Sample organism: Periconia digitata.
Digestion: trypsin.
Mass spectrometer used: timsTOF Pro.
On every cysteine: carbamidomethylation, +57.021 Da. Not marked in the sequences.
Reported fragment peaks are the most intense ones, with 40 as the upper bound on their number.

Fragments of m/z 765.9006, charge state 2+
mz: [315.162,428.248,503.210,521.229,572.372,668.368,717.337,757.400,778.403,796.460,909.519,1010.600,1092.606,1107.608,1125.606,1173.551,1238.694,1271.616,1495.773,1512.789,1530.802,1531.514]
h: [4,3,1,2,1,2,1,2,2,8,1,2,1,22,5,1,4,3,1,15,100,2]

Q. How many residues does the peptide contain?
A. Length: 13 residues.

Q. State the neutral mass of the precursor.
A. With 1.00728 as the proton mass, (m/z − 1.00728) × 2 = 1529.787 Da.

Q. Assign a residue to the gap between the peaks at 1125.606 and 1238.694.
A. Observed 113.088, residue mass 113.084, matched to leucine or isoleucine (L/I).

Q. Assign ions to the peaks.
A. b4-H2O (503.210), b4 (521.229), y5 (572.372), b6-H2O (717.337), precursor-NH3^2 (757.400), y7 (796.460), y9 (1010.600), y10-H2O (1107.608), y10 (1125.606), y11 (1238.694), b11 (1271.616), precursor (1530.802)

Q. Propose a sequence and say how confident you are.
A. EYLDTISHNVVIK (high)

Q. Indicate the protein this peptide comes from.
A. phosphoribosylamine--glycine ligase (PDIGIT_LOCUS6912, A0A9W4XMF2), residues 141 to 153.

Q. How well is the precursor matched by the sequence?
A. The calculated m/z is 765.9118, so the error is -14.6 ppm.

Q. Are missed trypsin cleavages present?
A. Missed sites: 0.